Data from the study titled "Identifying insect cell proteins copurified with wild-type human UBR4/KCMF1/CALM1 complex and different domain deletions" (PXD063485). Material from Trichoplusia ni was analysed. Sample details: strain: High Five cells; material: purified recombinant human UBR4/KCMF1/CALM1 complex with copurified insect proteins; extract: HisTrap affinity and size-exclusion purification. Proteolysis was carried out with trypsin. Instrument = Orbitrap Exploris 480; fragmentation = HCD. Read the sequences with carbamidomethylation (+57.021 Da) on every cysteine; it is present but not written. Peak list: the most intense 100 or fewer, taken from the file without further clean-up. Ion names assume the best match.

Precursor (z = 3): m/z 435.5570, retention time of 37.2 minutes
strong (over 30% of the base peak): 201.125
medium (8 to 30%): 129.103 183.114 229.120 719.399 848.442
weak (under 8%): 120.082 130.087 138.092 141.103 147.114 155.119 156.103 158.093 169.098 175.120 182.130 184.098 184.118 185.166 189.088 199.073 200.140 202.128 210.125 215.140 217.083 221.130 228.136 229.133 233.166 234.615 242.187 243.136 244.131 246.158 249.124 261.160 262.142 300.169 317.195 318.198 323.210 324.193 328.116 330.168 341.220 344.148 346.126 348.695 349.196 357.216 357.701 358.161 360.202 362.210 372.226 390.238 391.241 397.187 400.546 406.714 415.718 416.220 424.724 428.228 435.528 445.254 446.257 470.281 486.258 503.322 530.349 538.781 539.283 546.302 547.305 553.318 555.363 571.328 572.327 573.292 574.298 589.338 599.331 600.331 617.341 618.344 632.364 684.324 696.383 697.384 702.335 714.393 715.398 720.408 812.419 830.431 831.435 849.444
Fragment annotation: y1 +K (147.11), y2 +D (262.14), y3 +K (390.24), y4 +I (503.32), y5 +E (632.36), y6 +S (719.40), y6++ (360.20), y7 +E (848.44), y7++ (424.72), y9++ +DI (538.78), b2 +DL (229.12), b3 +D (344.15), y1-H2O (129.10), y1-NH3 (130.09), y2-H2O (244.13), y3-H2O (372.23), y7-H2O (830.43), y7-H2O++ (415.72), a2 (201.13), internal ES-CO (189.09), internal ES-H2O (199.07), internal IE-CO (215.14), internal ES (217.08), internal IK (242.19), internal IE (243.14), internal ESE-H2O (328.12), internal IES (330.17), internal ESE (346.13), internal IKD (357.22), internal DIE (358.16), internal EIKD (486.26), a2 iso1 (202.13), y3 iso1 (391.24), y7-H2O++ iso1 (416.22), y9++ iso1 (539.28), y6 iso1 (720.41), y7-H2O iso1 (831.44), y7 iso1 (849.44)
Sequence: DLDIESEIKDK, 0.99
Modifications: none | Elemental formula: C55H93N13O23 | Calculated monoisotopic mass: 1303.6507 Da | Mass error: -1.2 ppm | Share of listed intensity explained: 61% | Backbone bonds with an ion: 9 of 10 | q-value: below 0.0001 | Protein: Kinesin-like protein KIF20B isoform X1 (LOC113499871, A0A7E5W7P1) | Location: 945-955 | Taxon: Trichoplusia ni | Neutral mass: 1303.649 Da | Stretches of unproven order: D1-L2